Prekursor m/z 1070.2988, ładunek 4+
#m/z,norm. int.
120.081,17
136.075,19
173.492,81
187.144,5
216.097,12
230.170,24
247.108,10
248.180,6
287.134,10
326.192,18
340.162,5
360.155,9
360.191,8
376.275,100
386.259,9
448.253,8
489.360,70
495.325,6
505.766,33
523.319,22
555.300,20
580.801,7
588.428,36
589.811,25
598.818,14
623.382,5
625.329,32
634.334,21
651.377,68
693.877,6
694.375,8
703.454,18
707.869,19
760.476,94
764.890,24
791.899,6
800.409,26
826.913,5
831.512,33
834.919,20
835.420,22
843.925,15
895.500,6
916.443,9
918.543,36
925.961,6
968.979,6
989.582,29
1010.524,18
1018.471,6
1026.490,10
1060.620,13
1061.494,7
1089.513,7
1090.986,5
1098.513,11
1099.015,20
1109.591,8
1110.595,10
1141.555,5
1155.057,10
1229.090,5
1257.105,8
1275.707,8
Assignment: [TMT6plex]-GVHQPFDVSAFNASYSDSGLFGIYTISQAASAGDVIK[TMT6plex]
Confidence: 99%
Not ruled out: none in contention
PTMs: a TMT 6/10/11-plex tag on the N-terminus and a TMT 6/10/11-plex tag on K37; Chemical formula: C188[13C]8H295N45[15N]2O60; Calculated mass: 4277.1686 Da; Intensity explained: 86%; Bond coverage: 27 of 36; Measured neutral mass: 4277.166 Da; Stretches of unproven order: G1-V2, P5-F6, Y15-S16, S18-G19, F21-G22, I23-I26, S27-Q28
Peak identities: y(1) = 376.28, y(2) = 489.36, y(3) = 588.43, y(4) = 703.45, y(5) = 760.48, y(6) = 831.51, y(7) = 918.54, y(8) = 989.58, y(9) = 1060.62, y(11) = 1275.71, b(2) = 386.26, b(3) = 523.32, b(4) = 651.38, b(4)^2+ = 326.19, b(6) = 895.50, b(6)^2+ = 448.25, b(7) = 1010.52, b(7)^2+ = 505.77, b(8) = 1109.59, b(8)^2+ = 555.30, b(9)^2+ = 598.82, b(10)^2+ = 634.33, b(11)^2+ = 707.87, b(12)^2+ = 764.89, b(13)^2+ = 800.41, b(14)^2+ = 843.93, b(16)^2+ = 968.98, b(17)^2+ = 1026.49, b(19)^2+ = 1098.51, b(20)^2+ = 1155.06, b(22)^2+ = 1257.11, b(9)-18^2+ = 589.81, b(10)-18^2+ = 625.33, b(13)-17^2+ = 791.90, b(14)-18^2+ = 834.92, b(15)-18^2+ = 916.44, b(18)-17^2+ = 1061.49, b(19)-18^2+ = 1089.51, a(3) = 495.33, a(4) = 623.38, internal SQ = 216.10, internal SQA = 287.13, internal PFD = 360.16, immonium F = 120.08, immonium Y = 136.08, whole tag = 230.17, b(14)-18^2+ isotope = 835.42, b(19)^2+ isotope = 1099.02, b(8) isotope = 1110.60

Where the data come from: Source organism: Sus scrofa domesticus. Experimental condition: strain: Large White; material: myocardial tissue. Proteolytic enzyme: trypsin. Fragmentation was carried out by HCD, with Orbitrap Fusion as the instrument.